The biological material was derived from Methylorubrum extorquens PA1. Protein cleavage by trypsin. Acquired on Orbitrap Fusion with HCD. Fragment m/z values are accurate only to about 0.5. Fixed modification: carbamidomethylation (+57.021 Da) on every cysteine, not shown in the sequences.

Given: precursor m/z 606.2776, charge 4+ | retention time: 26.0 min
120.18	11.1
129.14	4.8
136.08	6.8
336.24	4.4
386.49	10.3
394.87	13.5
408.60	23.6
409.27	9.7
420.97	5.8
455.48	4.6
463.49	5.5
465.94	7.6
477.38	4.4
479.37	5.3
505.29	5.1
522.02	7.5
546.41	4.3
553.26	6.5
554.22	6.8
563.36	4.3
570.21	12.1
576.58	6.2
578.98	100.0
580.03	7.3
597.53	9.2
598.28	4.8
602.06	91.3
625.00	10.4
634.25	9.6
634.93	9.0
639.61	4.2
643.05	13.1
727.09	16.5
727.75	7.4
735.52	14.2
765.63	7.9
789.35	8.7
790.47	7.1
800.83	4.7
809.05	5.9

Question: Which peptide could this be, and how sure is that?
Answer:
#1 QDYRQDFGQQPQDGRENQGR 99%

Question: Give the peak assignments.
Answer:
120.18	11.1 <F immonium>
129.14	4.8 <?>
136.08	6.8 <Y immonium>
336.24	4.4 <?>
386.49	10.3 <y10^3>
394.87	13.5 <b6-H2O^2>
408.60	23.6 <y7^2>
409.27	9.7 <?>
420.97	5.8 <?>
455.48	4.6 <?>
463.49	5.5 <?>
465.94	7.6 <?>
477.38	4.4 <b7^2>
479.37	5.3 <?>
505.29	5.1 <?>
522.02	7.5 <?>
546.41	4.3 <?>
553.26	6.5 <?>
554.22	6.8 <?>
563.36	4.3 <b4>
570.21	12.1 <?>
576.58	6.2 <?>
578.98	100.0 <y10^2>
580.03	7.3 <?>
597.53	9.2 <?>
598.28	4.8 <?>
602.06	91.3 <prec-H2O^4>
625.00	10.4 <b10-H2O^2>
634.25	9.6 <?>
634.93	9.0 <?>
639.61	4.2 <?>
643.05	13.1 <y11^2>
727.09	16.5 <?>
727.75	7.4 <?>
735.52	14.2 <y13^2>
765.63	7.9 <?>
789.35	8.7 <b6-NH3>
790.47	7.1 <?>
800.83	4.7 <?>
809.05	5.9 <y14^2>